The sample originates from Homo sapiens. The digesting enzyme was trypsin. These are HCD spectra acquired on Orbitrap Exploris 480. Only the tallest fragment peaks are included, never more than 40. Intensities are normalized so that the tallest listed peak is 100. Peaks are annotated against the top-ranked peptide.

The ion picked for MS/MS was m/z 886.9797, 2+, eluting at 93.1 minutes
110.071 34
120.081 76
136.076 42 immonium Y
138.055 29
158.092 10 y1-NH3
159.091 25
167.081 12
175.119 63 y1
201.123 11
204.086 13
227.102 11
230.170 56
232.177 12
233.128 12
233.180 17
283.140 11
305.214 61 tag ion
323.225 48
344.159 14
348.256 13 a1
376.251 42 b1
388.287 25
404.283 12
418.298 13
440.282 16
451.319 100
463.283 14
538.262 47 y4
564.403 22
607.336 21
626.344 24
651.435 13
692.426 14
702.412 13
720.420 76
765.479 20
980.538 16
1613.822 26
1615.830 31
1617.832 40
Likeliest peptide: [+304.2071]-ALNLGYALDYAQ[+0.9840]R 45%; or anything else 55%
Neutral mass: 1771.945 Da